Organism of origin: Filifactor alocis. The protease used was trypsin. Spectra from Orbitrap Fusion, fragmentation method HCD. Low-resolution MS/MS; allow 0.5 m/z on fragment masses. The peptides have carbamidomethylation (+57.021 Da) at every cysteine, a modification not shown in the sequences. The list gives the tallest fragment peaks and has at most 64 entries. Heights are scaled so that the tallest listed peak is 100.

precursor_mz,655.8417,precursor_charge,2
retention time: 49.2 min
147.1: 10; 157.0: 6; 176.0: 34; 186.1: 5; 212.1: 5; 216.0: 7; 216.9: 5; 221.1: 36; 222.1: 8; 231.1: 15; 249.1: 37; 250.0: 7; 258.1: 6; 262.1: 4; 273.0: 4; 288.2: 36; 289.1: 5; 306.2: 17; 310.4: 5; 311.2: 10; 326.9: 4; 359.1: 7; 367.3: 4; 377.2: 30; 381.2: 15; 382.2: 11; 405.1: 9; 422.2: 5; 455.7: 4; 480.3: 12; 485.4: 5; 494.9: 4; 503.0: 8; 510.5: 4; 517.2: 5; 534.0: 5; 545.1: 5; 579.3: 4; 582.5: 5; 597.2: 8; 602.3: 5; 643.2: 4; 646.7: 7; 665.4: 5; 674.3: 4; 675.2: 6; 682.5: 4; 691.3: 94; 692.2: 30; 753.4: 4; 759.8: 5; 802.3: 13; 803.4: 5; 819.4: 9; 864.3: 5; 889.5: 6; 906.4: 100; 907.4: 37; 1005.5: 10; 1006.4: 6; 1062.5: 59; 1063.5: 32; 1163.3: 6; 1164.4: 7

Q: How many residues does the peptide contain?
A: Number of residues: 12.

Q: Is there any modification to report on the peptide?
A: No, none to report.

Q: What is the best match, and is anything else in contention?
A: FTGVSQPNVAYK
Match confidence: very high, 99%

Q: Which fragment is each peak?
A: y1 at 147.1 | a2 at 221.1 | b2-H2O at 231.1 | b2 at 249.1 | b3-H2O at 288.2 | b3 at 306.2 | a4 at 377.2 | y3 at 381.2 | b4 at 405.1 | y4 at 480.3 | y11^2+ at 582.5 | b6-H2O at 602.3 | y6-NH3 at 674.3 | y6 at 691.3 | y6 isotope at 692.2 | y7-NH3 at 802.3 | y7 at 819.4 | y8-NH3 at 889.5 | y8 at 906.4 | y8 isotope at 907.4 | y9 at 1005.5 | y9 isotope at 1006.4 | y10 at 1062.5 | y10 isotope at 1063.5 | b11 at 1164.4

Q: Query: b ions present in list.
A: b2, b3, b4 and b11.

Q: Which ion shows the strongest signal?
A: The peak at m/z 906.4 is y8: the last 8 residues (SQPNVAYK), charge 1+.

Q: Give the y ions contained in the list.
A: y1, y3, y4, y6, y7, y8, y9, y10 and y11.

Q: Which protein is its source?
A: Transcriptional regulator, MarR family (HMPREF0389_01223, D6GSY6), residues 74 to 85.